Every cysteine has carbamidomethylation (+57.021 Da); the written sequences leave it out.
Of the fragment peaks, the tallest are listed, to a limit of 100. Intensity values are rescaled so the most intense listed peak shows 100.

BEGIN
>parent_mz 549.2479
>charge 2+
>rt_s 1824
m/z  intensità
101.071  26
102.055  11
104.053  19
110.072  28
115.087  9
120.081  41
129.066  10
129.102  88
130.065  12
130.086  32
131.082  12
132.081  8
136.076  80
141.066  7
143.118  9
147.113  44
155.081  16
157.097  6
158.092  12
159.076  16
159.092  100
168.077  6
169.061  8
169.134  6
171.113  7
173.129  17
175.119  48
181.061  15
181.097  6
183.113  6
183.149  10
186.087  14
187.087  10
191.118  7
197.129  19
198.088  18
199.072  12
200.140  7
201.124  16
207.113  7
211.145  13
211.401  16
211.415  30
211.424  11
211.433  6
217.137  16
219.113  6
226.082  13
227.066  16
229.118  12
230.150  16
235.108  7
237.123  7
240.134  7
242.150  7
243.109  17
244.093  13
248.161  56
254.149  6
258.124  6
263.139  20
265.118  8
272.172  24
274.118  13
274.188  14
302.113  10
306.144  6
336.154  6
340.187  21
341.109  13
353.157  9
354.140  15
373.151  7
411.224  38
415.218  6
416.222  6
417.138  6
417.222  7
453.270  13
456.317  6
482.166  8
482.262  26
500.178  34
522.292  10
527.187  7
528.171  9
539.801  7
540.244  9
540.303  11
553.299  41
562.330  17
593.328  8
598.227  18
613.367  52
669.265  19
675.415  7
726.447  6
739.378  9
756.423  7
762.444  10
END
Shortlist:
1. QDDWAAYTK (confidence 99%)
Modifications: none | Chemical formula: C49H68N12O17 | Calculated mass: 1096.4825 Da | Precursor error: -1.2 ppm | Explained intensity: 42% | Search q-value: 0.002 | Peptide ends: one end was not made by the enzyme
Annotated peaks:
a1: 101.071
y1-H2O: 129.102
y1-NH3: 130.086
immonium Y: 136.076
y1: 147.113
immonium W: 159.092
b2-H2O: 226.082
b2-NH3: 227.066
y2-H2O: 230.150
b2: 244.093
y2: 248.161
int AAY: 306.144
int AYT: 336.154
b3-H2O: 341.109
int DWA: 373.151
y3: 411.224
int DDW: 417.138
y4: 482.262
b4-H2O: 527.187
b4-NH3: 528.171
parent-H2O++: 540.244
y5: 553.299
b5-H2O: 598.227
b6-H2O: 669.265
y6: 739.378

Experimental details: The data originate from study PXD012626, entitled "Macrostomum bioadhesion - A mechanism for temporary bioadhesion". Material from Macrostomum lignano was analysed. Digestion protease: trypsin. Which instrument and fragmentation? Q Exactive and HCD.